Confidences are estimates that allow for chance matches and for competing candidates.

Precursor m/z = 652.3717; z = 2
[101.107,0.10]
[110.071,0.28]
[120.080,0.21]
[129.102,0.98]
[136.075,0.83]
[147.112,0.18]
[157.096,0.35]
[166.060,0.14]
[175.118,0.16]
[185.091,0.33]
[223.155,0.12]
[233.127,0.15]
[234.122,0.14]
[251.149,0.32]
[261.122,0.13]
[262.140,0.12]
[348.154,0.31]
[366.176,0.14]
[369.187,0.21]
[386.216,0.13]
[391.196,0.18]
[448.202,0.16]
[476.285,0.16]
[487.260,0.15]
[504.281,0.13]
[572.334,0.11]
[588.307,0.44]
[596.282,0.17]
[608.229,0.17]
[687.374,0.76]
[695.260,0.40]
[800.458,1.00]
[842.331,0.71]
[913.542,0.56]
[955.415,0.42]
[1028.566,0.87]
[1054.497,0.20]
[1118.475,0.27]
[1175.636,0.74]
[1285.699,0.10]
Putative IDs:
  KFDILVTTPNR (almost certain, 99%)
Chemical formula: C59H98N16O17
Precursor error: -0.6 ppm
Intensity explained: 45%
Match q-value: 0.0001
Protein match: Probable ATP-dependent RNA helicase DDX52 (DDX52, Q9Y2R4)
Location: 285-295
Species: Homo sapiens
Peak identities:
[101.107,0.10] (a_1)
[110.071,0.28] (?)
[120.080,0.21] (imm(F))
[129.102,0.98] (?)
[136.075,0.83] (?)
[147.112,0.18] (?)
[157.096,0.35] (?)
[166.060,0.14] (?)
[175.118,0.16] (y_1)
[185.091,0.33] (?)
[223.155,0.12] (?)
[233.127,0.15] (?)
[234.122,0.14] (?)
[251.149,0.32] (?)
[261.122,0.13] (?)
[262.140,0.12] (?)
[348.154,0.31] (?)
[366.176,0.14] (?)
[369.187,0.21] (y_3-NH3)
[386.216,0.13] (y_3)
[391.196,0.18] (b_3)
[448.202,0.16] (?)
[476.285,0.16] (a_4)
[487.260,0.15] (y_4)
[504.281,0.13] (b_4)
[572.334,0.11] (?)
[588.307,0.44] (y_5)
[596.282,0.17] (?)
[608.229,0.17] (?)
[687.374,0.76] (y_6)
[695.260,0.40] (?)
[800.458,1.00] (y_7)
[842.331,0.71] (?)
[913.542,0.56] (y_8)
[955.415,0.42] (?)
[1028.566,0.87] (y_9)
[1054.497,0.20] (?)
[1118.475,0.27] (?)
[1175.636,0.74] (y_10)
[1285.699,0.10] (?)

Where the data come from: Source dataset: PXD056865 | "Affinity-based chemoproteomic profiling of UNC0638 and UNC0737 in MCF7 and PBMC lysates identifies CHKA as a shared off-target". The analysed material came from Homo sapiens. Sample details: strain: peripheral blood mononuclear cells; material: whole cell lysate; extract: affinity pull-down on immobilised UNC0965 (biotinylated UNC0638). Protease for the digest: trypsin. Source instrument: Q Exactive. The software merged each recognised isotope cluster into one peak at charge 1.